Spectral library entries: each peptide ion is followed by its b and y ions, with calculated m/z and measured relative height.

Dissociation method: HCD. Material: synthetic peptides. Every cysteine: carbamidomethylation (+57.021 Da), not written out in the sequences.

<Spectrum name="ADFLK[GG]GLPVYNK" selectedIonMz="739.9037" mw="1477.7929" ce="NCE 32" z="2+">
<mz>620.340 790.446 334.140 424.219 261.156 1032.584 516.795 573.338 447.224 689.362 147.113 733.424 859.467 646.872 187.071 1145.668 523.287 746.383 1055.588 1218.652 1292.736</mz>
<height>1000 700 610 460 360 310 130 130 120 120 110 100 90 70 60 60 50 30 30 20 10</height>
<ann>"y(5)" "y(7)" "b(3)" "y(3)" "y(2)" "y(8)" "y(8)(2+)" "y(9)(2+)" "b(4)" "b(5)" "y(1)" "y(6)" "b(7)" "y(10)(2+)" "b(2)" "y(9)" "y(4)" "b(6)" "b(9)" "b(10)" "y(10)"</ann>
</Spectrum>

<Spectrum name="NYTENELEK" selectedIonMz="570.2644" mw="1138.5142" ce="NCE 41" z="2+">
<mz>147.113 389.239 276.155 862.415 632.325 761.368 518.282 278.114 379.161</mz>
<height>1000 936 769 628 500 423 282 256 77</height>
<ann>"y(1)" "y(3)" "y(2)" "y(7)" "y(5)" "y(6)" "y(4)" "b(2)" "b(3)"</ann>
</Spectrum>

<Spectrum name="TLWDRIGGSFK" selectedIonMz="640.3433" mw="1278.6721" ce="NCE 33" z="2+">
<mz>1065.548 147.113 533.277 608.340 986.505 589.819 879.468 215.139 1133.574 294.181 764.441 672.346 495.256 899.473 381.213 382.724 438.235 785.430 516.245 842.452</mz>
<height>1000 567 567 533 367 300 300 233 233 200 200 167 133 100 67 67 67 67 33 33</height>
<ann>"y(9)" "y(1)" "y(9)(2+)" "y(6)" "b(9)" "y(10)(2+)" "y(8)" "b(2)" "b(10)" "y(2)" "y(7)" "b(5)" "y(5)" "b(8)" "y(3)" "y(7)(2+)" "y(4)" "b(6)" "b(4)" "b(7)"</ann>
</Spectrum>

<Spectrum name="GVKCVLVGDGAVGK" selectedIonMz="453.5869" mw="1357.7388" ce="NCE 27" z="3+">
<mz>603.310 702.378 657.375 544.291 431.261 546.288 204.134 303.203 351.693 329.191 445.223 601.832 157.097 374.240 147.113 285.192 756.444 815.462 272.649</mz>
<height>1000 480 430 370 180 150 120 110 60 50 40 40 30 30 20 20 20 20 10</height>
<ann>"y(7)" "y(8)" "b(6)" "b(5)" "y(5)" "y(6)" "y(2)" "y(3)" "y(8)(2+)" "b(6)(2+)" "b(4)" "y(12)(2+)" "b(2)" "y(4)" "y(1)" "b(3)" "b(7)" "y(9)" "b(5)(2+)"</ann>
</Spectrum>

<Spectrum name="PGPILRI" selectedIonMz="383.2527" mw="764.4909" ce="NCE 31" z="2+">
<mz>668.445 611.424 401.287 514.371 155.081 306.216 288.203</mz>
<height>1000 380 260 250 200 200 70</height>
<ann>"y(6)" "y(5)" "y(3)" "y(4)" "b(2)" "y(5)(2+)" "y(2)"</ann>
</Spectrum>

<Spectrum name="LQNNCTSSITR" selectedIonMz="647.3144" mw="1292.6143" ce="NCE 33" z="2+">
<mz>1052.479 242.150 664.362 824.393 938.436 563.315 276.167 476.283 175.119 356.193 389.251 470.236 590.772 469.722 526.743 1180.537 412.700</mz>
<height>1000 460 330 270 270 250 160 130 100 60 60 40 40 20 20 20 10</height>
<ann>"y(9)" "b(2)" "y(6)" "y(7)" "y(8)" "y(5)" "y(2)" "y(4)" "y(1)" "b(3)" "y(3)" "b(4)" "y(10)(2+)" "y(8)(2+)" "y(9)(2+)" "y(10)" "y(7)(2+)"</ann>
</Spectrum>

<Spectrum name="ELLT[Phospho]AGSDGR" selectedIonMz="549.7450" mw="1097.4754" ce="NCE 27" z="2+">
<mz>491.221 243.134 562.258 232.140 743.272 856.356 428.682 434.199 356.218 175.119 485.224 347.167</mz>
<height>1000 410 380 230 170 160 130 110 70 50 30 20</height>
<ann>"y(5)" "b(2)" "y(6)" "y(2)" "y(7)" "y(8)" "y(8)(2+)" "y(4)" "b(3)" "y(1)" "y(9)(2+)" "y(3)"</ann>
</Spectrum>

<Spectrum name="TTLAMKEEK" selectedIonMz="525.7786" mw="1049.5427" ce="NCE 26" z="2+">
<mz>848.455 424.731 735.371 203.103 276.155 664.333 475.255 775.402 904.444 147.113 387.224 533.293 316.187 949.502 405.198 518.264</mz>
<height>1000 870 820 550 340 330 320 310 130 120 100 100 70 70 40 30</height>
<ann>"y(7)" "y(7)(2+)" "y(6)" "b(2)" "y(2)" "y(5)" "y(8)(2+)" "b(7)" "b(8)" "y(1)" "b(4)" "y(4)" "b(3)" "y(8)" "y(3)" "b(5)"</ann>
</Spectrum>

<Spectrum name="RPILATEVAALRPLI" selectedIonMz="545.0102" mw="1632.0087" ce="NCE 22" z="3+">
<mz>682.461 781.457 753.498 476.285 440.766 611.424 646.396 391.232 498.340 880.525 511.803 342.239 751.464 377.253 132.102 426.787 852.567 951.562 551.366 652.414 326.711 341.734 1022.599 568.345 480.329 245.186 981.609 276.187 367.245</mz>
<height>1000 1000 940 880 810 760 660 430 350 350 310 300 270 250 240 170 140 100 90 90 70 70 60 40 30 20 20 10 10</height>
<ann>"y(6)" "b(7)" "y(7)" "b(9)(2+)" "b(8)(2+)" "y(5)" "b(12)(2+)" "b(7)(2+)" "y(4)" "b(8)" "b(10)(2+)" "y(3)" "b(14)(2+)" "y(7)(2+)" "y(1)" "y(8)(2+)" "y(8)" "b(9)" "b(5)" "b(6)" "b(6)(2+)" "y(6)(2+)" "b(10)" "b(11)(2+)" "b(4)" "y(2)" "y(9)" "b(5)(2+)" "b(3)"</ann>
</Spectrum>

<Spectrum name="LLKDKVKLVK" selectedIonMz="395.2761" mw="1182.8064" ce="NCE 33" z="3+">
<mz>147.113 829.551 479.326 535.868 246.181 487.360 714.524 586.429 359.265 415.279 825.556 227.175 697.461</mz>
<height>1000 750 700 400 360 320 230 220 210 140 140 90 80</height>
<ann>"y(1)" "y(7)" "y(8)(2+)" "y(9)(2+)" "y(2)" "y(4)" "y(6)" "y(5)" "y(3)" "y(7)(2+)" "b(7)" "b(2)" "b(6)"</ann>
</Spectrum>

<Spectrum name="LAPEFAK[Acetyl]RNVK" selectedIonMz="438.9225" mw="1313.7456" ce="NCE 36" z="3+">
<mz>904.536 757.468 452.772 185.128 1033.579 565.819 147.113 517.293 686.431 516.325 379.238 246.181 360.224 343.719 601.338</mz>
<height>1000 780 680 550 550 490 450 430 390 210 180 110 100 60 30</height>
<ann>"y(7)" "y(6)" "y(7)(2+)" "b(2)" "y(8)" "y(9)(2+)" "y(1)" "y(8)(2+)" "y(5)" "y(4)" "y(6)(2+)" "y(2)" "y(3)" "y(5)(2+)" "y(10)(2+)"</ann>
</Spectrum>

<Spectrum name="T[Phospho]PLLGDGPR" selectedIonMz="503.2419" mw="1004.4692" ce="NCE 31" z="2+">
<mz>614.326 329.193 501.242 824.462 727.410 412.735 175.119 392.158 444.220 272.172 279.074</mz>
<height>1000 450 400 300 280 150 40 40 30 20 10</height>
<ann>"y(6)" "y(3)" "y(5)" "y(8)" "y(7)" "y(8)(2+)" "y(1)" "b(3)" "y(4)" "y(2)" "b(2)"</ann>
</Spectrum>

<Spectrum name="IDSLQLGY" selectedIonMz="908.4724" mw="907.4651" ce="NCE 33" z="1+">
<mz>316.150 429.234 229.118 557.293 239.103 670.377 182.081 480.245 352.187 727.398</mz>
<height>1000 310 260 150 120 70 60 50 30 10</height>
<ann>"b(3)" "b(4)" "b(2)" "b(5)" "y(2)" "b(6)" "y(1)" "y(4)" "y(3)" "b(7)"</ann>
</Spectrum>

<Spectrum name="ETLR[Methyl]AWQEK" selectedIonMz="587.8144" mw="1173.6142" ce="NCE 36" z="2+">
<mz>899.473 147.113 771.415 1028.516 276.155 585.336 661.330 386.211 514.298 523.293 944.531 231.098 1045.579 450.240</mz>
<height>1000 880 790 600 350 350 230 220 220 170 90 70 60 50</height>
<ann>"b(7)" "y(1)" "b(6)" "b(8)" "y(2)" "b(5)" "y(5)" "b(6)(2+)" "b(4)" "y(8)(2+)" "y(7)" "b(2)" "y(8)" "b(7)(2+)"</ann>
</Spectrum>